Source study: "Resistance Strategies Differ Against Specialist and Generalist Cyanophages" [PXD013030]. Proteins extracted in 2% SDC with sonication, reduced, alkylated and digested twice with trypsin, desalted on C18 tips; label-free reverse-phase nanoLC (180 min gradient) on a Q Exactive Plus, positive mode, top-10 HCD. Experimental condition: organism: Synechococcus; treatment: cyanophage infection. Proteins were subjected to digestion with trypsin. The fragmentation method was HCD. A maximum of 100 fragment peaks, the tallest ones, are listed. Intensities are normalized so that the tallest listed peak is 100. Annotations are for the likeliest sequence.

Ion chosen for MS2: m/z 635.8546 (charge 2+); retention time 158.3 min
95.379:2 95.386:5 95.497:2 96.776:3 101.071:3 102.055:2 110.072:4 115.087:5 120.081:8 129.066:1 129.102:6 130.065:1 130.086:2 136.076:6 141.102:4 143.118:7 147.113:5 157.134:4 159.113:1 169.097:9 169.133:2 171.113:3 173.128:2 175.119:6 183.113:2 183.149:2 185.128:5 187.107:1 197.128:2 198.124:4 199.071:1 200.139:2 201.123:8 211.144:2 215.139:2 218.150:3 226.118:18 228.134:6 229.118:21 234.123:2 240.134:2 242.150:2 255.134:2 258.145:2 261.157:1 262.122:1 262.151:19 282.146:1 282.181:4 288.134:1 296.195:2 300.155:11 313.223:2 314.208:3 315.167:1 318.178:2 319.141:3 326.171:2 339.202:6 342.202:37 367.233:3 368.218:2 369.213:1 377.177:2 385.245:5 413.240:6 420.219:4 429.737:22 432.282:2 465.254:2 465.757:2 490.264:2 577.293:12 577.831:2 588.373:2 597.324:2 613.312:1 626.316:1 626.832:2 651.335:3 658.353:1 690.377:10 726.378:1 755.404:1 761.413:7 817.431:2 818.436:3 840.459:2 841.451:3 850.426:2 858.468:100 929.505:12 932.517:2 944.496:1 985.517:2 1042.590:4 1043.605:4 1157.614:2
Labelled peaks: 175.119 y1 +R | 262.151 y2 +S | 377.177 y3 +D | 490.264 y4 +I | 577.293 y5 +S | 690.377 y6 +L | 761.413 y7 +A | 858.468 y8 +P | 429.737 y8++ | 929.505 y9 +A | 465.254 y9++ | 1042.590 y10 +L | 1157.614 y11 +D | 229.118 b2 +LD | 342.202 b3 +L | 413.240 b4 +A | 840.459 y8-H2O | 201.123 a2 | 314.208 a3 | 385.245 a4 | 141.102 internal-AP-CO | 157.134 internal-LA-CO | 169.097 internal-AP | 185.128 internal-LA | 240.134 internal-APA | 282.181 internal-LAP | 300.155 internal-DLA | 369.213 internal-PALS | 597.324 internal-PALSID | 465.757 y9++ isotope
Best match: LDLAPALSIDSR
Reliability: 99%
Formula: C55H95N15O19
Calculated mass: 1269.6929 Da
Error: +1.4 ppm
Matched intensity: 63%
Bonds covered: 11 of 11
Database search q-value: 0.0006
Order not fixed by the main ion series: none